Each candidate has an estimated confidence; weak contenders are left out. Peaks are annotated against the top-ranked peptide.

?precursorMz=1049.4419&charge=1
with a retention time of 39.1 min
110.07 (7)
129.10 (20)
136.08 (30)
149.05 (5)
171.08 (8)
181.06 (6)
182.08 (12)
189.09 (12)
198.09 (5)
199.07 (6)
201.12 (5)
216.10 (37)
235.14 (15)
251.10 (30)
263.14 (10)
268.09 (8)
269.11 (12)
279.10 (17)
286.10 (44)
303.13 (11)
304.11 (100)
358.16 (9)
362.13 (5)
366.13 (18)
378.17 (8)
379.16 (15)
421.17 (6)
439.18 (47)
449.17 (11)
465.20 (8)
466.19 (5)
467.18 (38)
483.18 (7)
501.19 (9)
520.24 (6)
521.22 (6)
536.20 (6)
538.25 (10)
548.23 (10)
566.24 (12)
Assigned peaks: imm. Y (136.08), y1 (182.08), b2 (189.09), y2-H2O (251.10), y2 (269.11), SQS internal (303.13), b3 (304.11), SDY internal (366.13), DYV internal (378.17), y3-H2O (379.16), a4 (439.18), b4-H2O (449.17), SDYV internal (465.20), y4-H2O (466.19), b4 (467.18), a5 (538.25), b5-H2O (548.23), b5 (566.24)
Best match: TSDYVSQSY - 0.99
Molecular formula: C45H64N10O19; Calculated monoisotopic mass: 1048.4349 Da; Mass error: -0.3 ppm; Share of listed intensity explained: 61%; Bonds covered: 6 of 8; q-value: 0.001; Observed mass: 1048.435 Da; Residues the ladder does not order: T1-S2, S6-Q7

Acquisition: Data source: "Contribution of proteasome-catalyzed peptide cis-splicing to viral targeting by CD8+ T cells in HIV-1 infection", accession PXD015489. Taxonomy: Homo sapiens. Conditions of this sample: strain: C8166; material: T cell line cells; treatment: uninfected; extract: HLA class I-bound peptides (W6/32 immunoprecipitation). Data were acquired on peptides that had not been treated with a protease. Measured on Orbitrap Fusion Lumos.